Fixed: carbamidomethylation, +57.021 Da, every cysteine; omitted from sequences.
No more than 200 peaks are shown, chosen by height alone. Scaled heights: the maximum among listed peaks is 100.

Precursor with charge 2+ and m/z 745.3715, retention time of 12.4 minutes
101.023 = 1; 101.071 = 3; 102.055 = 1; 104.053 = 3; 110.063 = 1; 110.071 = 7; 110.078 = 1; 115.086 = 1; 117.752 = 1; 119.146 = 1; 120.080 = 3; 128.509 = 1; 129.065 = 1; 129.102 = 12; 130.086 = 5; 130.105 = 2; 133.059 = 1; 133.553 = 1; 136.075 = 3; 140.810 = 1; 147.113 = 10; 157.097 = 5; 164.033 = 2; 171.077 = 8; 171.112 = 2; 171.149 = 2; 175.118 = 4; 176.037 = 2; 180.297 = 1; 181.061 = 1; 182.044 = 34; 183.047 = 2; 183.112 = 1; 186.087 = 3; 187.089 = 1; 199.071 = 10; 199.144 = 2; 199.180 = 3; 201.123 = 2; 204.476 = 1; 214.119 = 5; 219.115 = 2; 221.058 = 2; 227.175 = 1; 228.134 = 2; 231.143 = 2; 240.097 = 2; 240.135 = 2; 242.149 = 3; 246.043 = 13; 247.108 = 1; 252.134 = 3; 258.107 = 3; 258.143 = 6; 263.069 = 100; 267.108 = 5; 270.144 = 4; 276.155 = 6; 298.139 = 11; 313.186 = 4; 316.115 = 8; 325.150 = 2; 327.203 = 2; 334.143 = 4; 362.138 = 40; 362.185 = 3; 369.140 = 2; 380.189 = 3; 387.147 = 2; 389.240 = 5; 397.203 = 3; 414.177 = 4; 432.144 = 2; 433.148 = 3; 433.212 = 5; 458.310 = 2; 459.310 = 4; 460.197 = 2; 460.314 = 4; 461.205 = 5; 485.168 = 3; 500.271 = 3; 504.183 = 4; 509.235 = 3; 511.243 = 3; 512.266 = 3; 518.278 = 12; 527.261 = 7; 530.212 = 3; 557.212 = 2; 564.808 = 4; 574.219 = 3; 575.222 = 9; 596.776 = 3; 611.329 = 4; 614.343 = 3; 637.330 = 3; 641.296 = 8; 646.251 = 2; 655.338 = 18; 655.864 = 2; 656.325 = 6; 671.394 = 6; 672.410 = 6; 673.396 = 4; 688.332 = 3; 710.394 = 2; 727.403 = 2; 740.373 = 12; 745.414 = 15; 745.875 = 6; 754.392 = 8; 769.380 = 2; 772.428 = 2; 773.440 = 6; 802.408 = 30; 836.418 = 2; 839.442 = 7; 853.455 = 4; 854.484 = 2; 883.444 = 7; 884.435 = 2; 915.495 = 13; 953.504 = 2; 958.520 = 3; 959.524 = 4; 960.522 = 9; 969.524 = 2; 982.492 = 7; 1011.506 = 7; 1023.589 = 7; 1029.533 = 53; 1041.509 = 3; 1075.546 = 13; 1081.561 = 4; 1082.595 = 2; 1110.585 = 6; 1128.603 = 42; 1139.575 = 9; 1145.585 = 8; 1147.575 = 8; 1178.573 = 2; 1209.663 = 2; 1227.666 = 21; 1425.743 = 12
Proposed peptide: DM(+15.99)VVNLFHELEK
Reliability: confident
Precursor mass error: +0.1 ppm | Backbone bonds with an ion: 10 of 11
Explained peaks:
102.055 → imm(E)
104.053 → imm(M)
110.071 → imm(H)
120.080 → imm(F)
129.102 → y1-H2O
130.086 → y1-NH3
130.105 → y1-H2O iso1
147.113 → y1
171.149 → internal VV-CO
199.071 → b2-CH4SO
199.144 → internal VV
214.119 → internal VN
219.115 → internal M(+15.99)V-CO
228.134 → internal NL
247.108 → internal M(+15.99)V
258.143 → y2-H2O
263.069 → b2
267.108 → internal HE
276.155 → y2
298.139 → b3-CH4SO
313.186 → internal VVN
327.203 → internal VNL
334.143 → a3
362.138 → b3
389.240 → y3
414.177 → internal FHE
433.212 → a4
461.205 → b4
500.271 → y4-H2O
509.235 → internal HELE
518.278 → y4
527.261 → internal LFHE
564.808 → y9(2+)
614.343 → y10(2+)
637.330 → y5-H2O
655.338 → y5
688.332 → b6
802.408 → y6
915.495 → y7
1029.533 → y8
1110.585 → y9-H2O
1128.603 → y9
1209.663 → y10-H2O
1227.666 → y10

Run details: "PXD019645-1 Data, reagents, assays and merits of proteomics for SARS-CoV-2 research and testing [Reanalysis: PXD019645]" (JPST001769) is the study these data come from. The digestion used trypsin. The instrument was Orbitrap Fusion Lumos.